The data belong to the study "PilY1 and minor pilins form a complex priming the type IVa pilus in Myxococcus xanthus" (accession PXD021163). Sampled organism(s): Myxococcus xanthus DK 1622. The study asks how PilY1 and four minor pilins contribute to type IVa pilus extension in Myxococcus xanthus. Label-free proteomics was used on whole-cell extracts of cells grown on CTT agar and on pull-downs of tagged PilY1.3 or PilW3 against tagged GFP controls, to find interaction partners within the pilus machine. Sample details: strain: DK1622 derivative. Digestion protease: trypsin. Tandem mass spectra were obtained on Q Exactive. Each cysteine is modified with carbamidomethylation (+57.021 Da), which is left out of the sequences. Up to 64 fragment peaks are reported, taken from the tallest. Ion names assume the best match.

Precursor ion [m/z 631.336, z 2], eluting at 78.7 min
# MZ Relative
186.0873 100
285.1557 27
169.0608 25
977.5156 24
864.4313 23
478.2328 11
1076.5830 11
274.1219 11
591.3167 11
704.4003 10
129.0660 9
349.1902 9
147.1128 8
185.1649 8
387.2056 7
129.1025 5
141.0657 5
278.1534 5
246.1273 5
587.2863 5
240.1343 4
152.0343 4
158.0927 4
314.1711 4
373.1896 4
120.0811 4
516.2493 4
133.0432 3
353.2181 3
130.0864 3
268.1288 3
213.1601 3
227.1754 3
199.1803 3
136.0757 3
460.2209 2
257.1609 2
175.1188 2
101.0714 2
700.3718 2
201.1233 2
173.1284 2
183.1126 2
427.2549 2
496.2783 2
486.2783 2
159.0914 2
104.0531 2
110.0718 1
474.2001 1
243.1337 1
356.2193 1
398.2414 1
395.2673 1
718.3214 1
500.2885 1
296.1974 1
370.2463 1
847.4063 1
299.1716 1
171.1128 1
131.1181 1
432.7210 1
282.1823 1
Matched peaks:
101.07,Imm-Q
104.05,Imm-M
129.10,y1-18
130.09,y1-17
133.04,Imm-C(cam)
147.11,y1
158.09,a2
169.06,b2-17
185.16,int. VL-28
186.09,b2
199.18,int. II-28
213.16,int. VL
227.18,int. II
243.13,int. IE
246.13,int. LC-28
257.16,a3
268.13,b3-17
274.12,int. LC
278.15,y2
285.16,b3
314.17,int. IEA
349.19,y3
356.22,int. IIE
370.25,a4
373.19,int. VLC
387.21,int. LCI
398.24,b4
427.25,int. IIEA
432.72,y7^2
460.22,y4-18
478.23,y4
500.29,int. LCII
516.25,int. CIIE
591.32,y5
704.40,y6
847.41,y7-17
864.43,y7
977.52,y8
1076.58,y9
Proposed peptide: GQVLCIIEAMK (99%)
Modifications: only the fixed ones
Formula: C54H96N14O16S2
Monoisotopic mass: 1260.6570 Da
Share of listed intensity explained: 85%
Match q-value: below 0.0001
Observed mass: 1260.657 Da
Order not fixed by the main ion series: G1-Q2